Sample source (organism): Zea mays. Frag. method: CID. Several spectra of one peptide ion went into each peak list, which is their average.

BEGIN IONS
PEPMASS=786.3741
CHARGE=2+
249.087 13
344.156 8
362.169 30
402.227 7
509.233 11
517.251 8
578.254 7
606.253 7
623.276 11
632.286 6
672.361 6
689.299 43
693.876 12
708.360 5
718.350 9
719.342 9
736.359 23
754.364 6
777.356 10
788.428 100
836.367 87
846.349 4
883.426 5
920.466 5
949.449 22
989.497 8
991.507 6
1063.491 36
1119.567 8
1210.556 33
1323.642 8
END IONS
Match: M(ox)TLFNIFGDDASPK
Probability correct: 99%
Other contenders: none close
Chemical formula: C70H106N16O23S
Explained intensity: 70%
Backbone bonds with an ion: 8 of 13
Fragment annotation: {"249.087": "b2+", "344.156": "b3-H2O+", "362.169": "b3+", "402.227": "y4+", "509.233": "b4+", "517.251": "y5+", "606.253": "b5-NH3+", "623.276": "b5+", "672.361": "b6-CH4SO+", "689.299": "y7+", "708.360": "a6+", "718.350": "b6-H2O+", "736.359": "b6+", "754.364": "precursor-CH4SO++", "777.356": "precursor-H2O++", "836.367": "y8+", "883.426": "b7+", "949.449": "y9+", "1063.491": "y10+", "1210.556": "y11+", "1323.642": "y12+"}